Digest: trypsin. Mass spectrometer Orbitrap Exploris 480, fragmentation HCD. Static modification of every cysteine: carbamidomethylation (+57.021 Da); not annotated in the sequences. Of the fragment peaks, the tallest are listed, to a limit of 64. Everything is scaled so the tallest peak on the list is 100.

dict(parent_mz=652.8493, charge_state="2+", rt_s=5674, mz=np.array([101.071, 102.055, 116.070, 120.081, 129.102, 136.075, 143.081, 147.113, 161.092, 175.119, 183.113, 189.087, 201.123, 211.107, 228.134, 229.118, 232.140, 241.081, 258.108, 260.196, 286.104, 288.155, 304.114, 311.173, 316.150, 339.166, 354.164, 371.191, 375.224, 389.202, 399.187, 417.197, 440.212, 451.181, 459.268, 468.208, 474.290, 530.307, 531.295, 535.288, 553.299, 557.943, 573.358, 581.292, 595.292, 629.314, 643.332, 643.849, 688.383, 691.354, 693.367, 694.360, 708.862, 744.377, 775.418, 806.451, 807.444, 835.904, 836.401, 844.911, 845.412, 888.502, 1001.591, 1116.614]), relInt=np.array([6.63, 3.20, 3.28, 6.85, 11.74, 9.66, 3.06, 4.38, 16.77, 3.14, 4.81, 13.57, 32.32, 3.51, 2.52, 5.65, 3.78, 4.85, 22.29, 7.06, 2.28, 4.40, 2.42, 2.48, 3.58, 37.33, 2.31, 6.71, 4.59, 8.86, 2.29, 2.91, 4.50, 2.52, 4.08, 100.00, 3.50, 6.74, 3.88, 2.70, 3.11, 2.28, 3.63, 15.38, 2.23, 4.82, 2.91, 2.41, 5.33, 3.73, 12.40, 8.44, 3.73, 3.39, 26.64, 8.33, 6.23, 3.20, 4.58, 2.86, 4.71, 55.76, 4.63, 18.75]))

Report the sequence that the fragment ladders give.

At charge 2+, a precursor m/z of 652.8493 gives a neutral mass of 1303.684 Da.

In the y series, reading runs from the C-terminus and begins at water plus a proton (19.018):
y1 147.113: +128.095 = K
y2 260.196: +113.083 = L/I
y3 375.224: +115.028 = D
y4 474.290: +99.066 = V
y5 573.358: +99.068 = V
y6 688.383: +115.025 = D
y7 775.418: +87.035 = S
y8 888.502: +113.084 = L/I
y9 1001.591: +113.089 = L/I
y10 1116.614: +115.023 = a gap consistent with D
Spacing between the final y ion and MH+: 188.08 = perhaps G + M, or S + T (order unknown)

Starting from a proton (1.007), the b series reads from the N-terminus:
b2 189.087: +188.080 = perhaps G + M, or S + T (order unknown)
b3 304.114: +115.027 = a gap consistent with D
b4 417.197: +113.083 = L/I

Together the steps give (188.080 Da)(115.027 Da)LLSDVVDLK, with each open stretch written as its mass. Mass does not tell L from I, so L stands for either.

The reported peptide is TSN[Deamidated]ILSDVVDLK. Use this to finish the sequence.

188.080 = TS (calculated 188.080)
115.027 = N[Deamidated] (calculated 115.027)
Its calculated mass is 1303.687 Da, and the precursor gives 1303.684.

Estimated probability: 99%
Ions assigned:
| m/z | ion |
|---|---|
| 129.102 | y1-H2O |
| 147.113 | y1 |
| 161.092 | a2 |
| 189.087 | b2 |
| 260.196 | y2 |
| 286.104 | b3-H2O |
| 304.114 | b3 |
| 316.150 | int(SN[Deamidated]I) |
| 375.224 | y3 |
| 389.202 | a4 |
| 399.187 | b4-H2O |
| 417.197 | b4 |
| 474.290 | y4 |
| 573.358 | y5 |
| 643.849 | p-H2O++ |
| 688.383 | y6 |
| 775.418 | y7 |
| 888.502 | y8 |
| 1001.591 | y9 |
| 1116.614 | y10 |